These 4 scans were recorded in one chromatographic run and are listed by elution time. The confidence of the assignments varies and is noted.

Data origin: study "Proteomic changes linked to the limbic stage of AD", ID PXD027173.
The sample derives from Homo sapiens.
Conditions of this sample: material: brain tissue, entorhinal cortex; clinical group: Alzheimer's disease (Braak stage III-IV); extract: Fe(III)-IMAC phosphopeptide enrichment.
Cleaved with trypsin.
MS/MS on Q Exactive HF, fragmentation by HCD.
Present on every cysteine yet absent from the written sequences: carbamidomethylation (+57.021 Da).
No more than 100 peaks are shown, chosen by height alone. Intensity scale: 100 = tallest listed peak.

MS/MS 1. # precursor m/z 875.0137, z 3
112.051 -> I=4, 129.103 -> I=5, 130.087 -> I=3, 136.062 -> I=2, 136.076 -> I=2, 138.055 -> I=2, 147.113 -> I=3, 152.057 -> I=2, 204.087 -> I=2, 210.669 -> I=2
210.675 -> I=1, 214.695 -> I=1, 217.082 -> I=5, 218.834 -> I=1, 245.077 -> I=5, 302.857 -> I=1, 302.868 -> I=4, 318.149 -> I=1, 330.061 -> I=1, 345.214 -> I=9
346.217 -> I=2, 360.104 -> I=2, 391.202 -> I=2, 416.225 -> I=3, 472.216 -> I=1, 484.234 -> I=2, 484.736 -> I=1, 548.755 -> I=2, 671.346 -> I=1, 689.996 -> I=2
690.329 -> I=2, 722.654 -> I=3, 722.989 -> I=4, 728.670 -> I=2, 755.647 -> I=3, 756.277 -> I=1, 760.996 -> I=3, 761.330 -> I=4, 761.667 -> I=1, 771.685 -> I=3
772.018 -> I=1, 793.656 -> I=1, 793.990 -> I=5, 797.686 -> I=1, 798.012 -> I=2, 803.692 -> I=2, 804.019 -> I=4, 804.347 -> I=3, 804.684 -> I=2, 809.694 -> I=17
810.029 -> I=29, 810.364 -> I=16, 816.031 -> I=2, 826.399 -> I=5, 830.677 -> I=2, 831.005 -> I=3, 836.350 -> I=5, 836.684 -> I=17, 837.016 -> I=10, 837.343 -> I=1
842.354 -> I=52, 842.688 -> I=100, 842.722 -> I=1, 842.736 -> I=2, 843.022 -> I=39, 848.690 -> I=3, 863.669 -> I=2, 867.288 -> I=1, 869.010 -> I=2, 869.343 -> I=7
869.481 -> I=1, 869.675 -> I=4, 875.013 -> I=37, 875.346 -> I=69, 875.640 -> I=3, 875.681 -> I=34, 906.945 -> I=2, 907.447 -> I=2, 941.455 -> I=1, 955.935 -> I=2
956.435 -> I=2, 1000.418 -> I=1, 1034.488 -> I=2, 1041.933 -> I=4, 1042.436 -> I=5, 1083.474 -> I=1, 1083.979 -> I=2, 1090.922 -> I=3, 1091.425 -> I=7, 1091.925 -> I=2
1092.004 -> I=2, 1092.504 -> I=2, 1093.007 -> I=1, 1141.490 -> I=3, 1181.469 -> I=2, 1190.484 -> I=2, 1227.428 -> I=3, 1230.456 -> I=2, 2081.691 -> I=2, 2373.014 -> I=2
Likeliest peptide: DEDGES[Phospho]GGQRSEAEEGEVRT[Phospho]PTK
Confidence: fairly high
Order not shown by the fragments: D1-E2, G4-S6, G7-E14, G16-E17, V18-T20, P21-T22
Peak labels: p-H3PO4^3 isotope (842.688), p^3 isotope (875.346), p-H3PO4^3 (842.354), p-H3PO4^3 2nd isotope (843.022), p^3 (875.013), p^3 2nd isotope (875.681), y3 (345.214), p-NH3^3 (869.343), b20-H3PO4^2 isotope (1091.425), b2 (245.077), a2 (217.082), y1-H2O (129.103), p-NH3^3 isotope (869.675), b20-H3PO4^2 (1090.922), y1 (147.113), y1-NH3 (130.087), p-H2O^3 (869.010), y20-H3PO4^2 isotope (1083.979), y8^2 (484.234), y17-H3PO4^2 (906.945), b22-NH3^2 (1230.456), y17^2 (955.935), y21-NH3^2 (1181.469), b3 (360.104), y3 isotope (346.217), b20-H3PO4^2 2nd isotope (1091.925), y9^2 (548.755), y17^2 isotope (956.435), y6^2 (391.202), y17-H3PO4^2 isotope (907.447), y8-H3PO4 (869.481), b19-H3PO4^2 (1000.418), y20-H3PO4^2 (1083.474), y8^2 isotope (484.736), y21^3 (793.656)

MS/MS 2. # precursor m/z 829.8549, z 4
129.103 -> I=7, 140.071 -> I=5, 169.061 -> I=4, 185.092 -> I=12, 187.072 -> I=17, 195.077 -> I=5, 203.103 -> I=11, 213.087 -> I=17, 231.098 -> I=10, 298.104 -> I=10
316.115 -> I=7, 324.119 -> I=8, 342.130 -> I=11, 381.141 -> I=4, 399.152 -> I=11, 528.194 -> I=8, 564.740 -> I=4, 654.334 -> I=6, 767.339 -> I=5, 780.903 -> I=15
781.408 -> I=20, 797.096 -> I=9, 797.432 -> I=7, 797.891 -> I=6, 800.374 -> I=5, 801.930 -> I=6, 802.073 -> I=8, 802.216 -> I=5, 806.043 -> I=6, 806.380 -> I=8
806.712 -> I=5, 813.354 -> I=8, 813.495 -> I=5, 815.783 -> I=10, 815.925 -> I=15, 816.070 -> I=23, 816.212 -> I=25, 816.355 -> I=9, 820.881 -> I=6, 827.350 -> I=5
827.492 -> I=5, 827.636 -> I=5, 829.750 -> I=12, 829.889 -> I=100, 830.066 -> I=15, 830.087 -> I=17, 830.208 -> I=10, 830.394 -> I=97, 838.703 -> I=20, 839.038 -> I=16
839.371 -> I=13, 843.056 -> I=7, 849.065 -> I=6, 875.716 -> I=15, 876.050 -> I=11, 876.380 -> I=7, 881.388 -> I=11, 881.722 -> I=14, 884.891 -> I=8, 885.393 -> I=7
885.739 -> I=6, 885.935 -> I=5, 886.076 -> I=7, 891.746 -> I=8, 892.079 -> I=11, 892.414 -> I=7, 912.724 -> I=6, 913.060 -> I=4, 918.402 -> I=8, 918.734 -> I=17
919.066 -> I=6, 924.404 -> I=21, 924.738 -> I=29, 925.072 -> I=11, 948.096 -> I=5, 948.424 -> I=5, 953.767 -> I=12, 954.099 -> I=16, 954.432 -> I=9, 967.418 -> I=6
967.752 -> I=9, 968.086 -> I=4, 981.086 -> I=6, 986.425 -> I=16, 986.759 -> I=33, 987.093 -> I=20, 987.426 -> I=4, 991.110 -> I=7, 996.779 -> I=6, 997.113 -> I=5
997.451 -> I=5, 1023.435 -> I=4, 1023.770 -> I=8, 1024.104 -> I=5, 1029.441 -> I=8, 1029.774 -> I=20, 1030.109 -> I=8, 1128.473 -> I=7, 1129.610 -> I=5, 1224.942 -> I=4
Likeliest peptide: ETEGEEQSQYMHVGSCQHLS[Phospho]SSAEELRK
Confidence: low
Competing matches: ETEGEEQSQYMHVGSCQHLSS[Phospho]SAEELRK - very low; ETEGEEQSQYMHVGSCQHLSSS[Phospho]AEELRK - very low
Peak labels, taking the likeliest candidate: y25^3 isotope (986.759), y23^3 isotope (924.738), y23^3 (924.404), y26^3 isotope (1029.774), y21^3 (838.703), y25^3 2nd isotope (987.093), b2-H2O (213.087), y21^3 isotope (839.038), y25^3 (986.425), y22^3 isotope (881.722), y21^3 2nd isotope (839.371), a2 (203.103), y22^3 (881.388), y23^3 2nd isotope (925.072), b3-H2O (342.130), b4-H2O (399.152), b2 (231.098), EGE-H2O internal (298.104), y24^3 isotope (967.752), y15^2 (884.891), y26^3 (1029.441), b5-H2O (528.194), y26^3 2nd isotope (1030.109), y15^2 isotope (885.393), EGE internal (316.115), y1-H2O (129.103), y24^3 (967.418), y24^3 2nd isotope (968.086), y25^3 3rd isotope (987.426)

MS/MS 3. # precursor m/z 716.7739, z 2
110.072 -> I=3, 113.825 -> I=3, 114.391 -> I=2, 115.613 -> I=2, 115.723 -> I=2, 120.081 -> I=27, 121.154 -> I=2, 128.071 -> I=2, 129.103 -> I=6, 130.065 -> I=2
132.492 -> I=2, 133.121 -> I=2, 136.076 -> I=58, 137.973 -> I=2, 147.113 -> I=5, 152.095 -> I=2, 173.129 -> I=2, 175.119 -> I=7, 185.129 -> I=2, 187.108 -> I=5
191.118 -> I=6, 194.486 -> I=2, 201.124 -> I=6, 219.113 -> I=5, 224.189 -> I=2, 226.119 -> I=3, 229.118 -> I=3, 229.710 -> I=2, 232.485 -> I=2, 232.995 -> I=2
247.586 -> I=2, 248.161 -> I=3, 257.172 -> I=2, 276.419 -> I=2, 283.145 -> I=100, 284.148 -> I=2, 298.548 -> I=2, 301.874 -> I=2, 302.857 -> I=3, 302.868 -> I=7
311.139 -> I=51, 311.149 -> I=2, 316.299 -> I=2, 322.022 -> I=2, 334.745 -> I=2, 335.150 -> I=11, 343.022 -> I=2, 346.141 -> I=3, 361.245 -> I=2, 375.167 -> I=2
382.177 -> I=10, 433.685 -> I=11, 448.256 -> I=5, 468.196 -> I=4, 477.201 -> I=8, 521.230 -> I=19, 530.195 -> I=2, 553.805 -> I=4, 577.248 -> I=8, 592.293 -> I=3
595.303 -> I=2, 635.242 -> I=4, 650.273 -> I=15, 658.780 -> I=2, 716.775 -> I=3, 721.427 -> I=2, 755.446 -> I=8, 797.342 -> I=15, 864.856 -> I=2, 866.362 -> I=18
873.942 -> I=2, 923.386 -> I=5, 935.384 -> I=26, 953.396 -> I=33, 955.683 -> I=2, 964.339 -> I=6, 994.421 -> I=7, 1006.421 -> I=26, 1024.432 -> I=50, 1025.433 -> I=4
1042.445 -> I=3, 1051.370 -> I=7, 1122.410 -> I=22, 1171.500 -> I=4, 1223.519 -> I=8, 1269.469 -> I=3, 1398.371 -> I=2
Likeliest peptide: YFASS[Phospho]FEWCR
Confidence: high
Order not shown by the fragments: none
Peak labels: a2 (283.145), imm. Y (136.076), b2 (311.139), y8-H3PO4 (1024.432), y7-H3PO4 (953.396), imm. F (120.081), y8 (1122.410), y3 (521.230), y6-H3PO4 (866.362), y4 (650.273), y5 (797.342), y6-H3PO4^2 (433.685), y2 (335.150), b3 (382.177), y7-H3PO4^2 (477.201), y1 (175.119), y7 (1051.370), y6 (964.339), FA-CO internal (191.118), FA internal (219.113), y9-H3PO4 (1171.500), y9^2 (635.242), y8-H3PO4 isotope (1025.433), y9 (1269.469), p^2 (716.775), a2 isotope (284.148)

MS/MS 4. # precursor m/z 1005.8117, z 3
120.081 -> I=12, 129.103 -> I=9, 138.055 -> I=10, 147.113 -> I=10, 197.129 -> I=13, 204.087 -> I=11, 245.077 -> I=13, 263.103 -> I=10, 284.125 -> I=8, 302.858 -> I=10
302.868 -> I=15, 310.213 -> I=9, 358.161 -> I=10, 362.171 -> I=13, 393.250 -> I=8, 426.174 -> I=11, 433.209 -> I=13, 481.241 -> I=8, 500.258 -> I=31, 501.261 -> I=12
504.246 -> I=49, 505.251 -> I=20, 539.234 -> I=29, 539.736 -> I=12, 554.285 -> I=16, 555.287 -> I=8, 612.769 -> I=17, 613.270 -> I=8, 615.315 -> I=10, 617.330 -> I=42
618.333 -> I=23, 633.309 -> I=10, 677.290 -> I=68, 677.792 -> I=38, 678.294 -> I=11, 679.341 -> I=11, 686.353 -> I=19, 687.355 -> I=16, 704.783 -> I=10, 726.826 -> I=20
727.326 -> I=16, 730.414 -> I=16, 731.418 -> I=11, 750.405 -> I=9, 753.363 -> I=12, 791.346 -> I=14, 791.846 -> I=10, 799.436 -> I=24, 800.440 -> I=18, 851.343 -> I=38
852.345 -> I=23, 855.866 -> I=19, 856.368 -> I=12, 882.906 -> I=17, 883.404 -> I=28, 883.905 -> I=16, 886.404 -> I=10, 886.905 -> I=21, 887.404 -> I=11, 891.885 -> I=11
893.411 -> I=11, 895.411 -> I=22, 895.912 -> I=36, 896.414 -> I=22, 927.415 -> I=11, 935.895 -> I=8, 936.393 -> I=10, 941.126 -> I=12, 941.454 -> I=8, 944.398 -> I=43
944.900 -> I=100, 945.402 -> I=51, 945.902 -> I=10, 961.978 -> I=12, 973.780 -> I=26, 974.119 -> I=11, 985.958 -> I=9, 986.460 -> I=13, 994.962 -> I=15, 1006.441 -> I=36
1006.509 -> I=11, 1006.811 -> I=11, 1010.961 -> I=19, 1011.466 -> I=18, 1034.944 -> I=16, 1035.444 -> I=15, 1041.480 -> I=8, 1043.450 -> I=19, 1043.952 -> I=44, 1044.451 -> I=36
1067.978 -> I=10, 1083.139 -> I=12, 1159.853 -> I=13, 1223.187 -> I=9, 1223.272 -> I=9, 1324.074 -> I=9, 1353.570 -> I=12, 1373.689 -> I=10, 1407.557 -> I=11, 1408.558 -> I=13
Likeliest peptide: DFVAAIISIPTPPANTPDESQPSS[Phospho]PGGGGR
Confidence: medium
Competing matches: DFVAAIISIPTPPANTPDESQPS[Phospho]SPGGGGR - very low
Peak labels, taking the likeliest candidate: b5 (504.246), y21^2 isotope (1043.952), y19^2 (944.398), b6 (617.330), y9 (851.343), y19-H3PO4^2 isotope (895.912), y21^2 2nd isotope (1044.451), y6 (500.258), b8-H2O (799.436), b6 isotope (618.333), y9 isotope (852.345), y19-H3PO4^2 (895.411), y19-H3PO4^2 2nd isotope (896.414), b5 isotope (505.251), y21^2 (1043.450), b8-H2O isotope (800.440), y21-NH3^2 (1034.944), b7 (730.414), y21-NH3^2 isotope (1035.444), y14 isotope (1408.558), b3 (362.171), b4 (433.209), y9-H3PO4 (753.363), y6 isotope (501.261), imm. F (120.081), b7 isotope (731.418), y9^2 (426.174), y14 (1407.557), b2 (263.103), PPANT internal (481.241)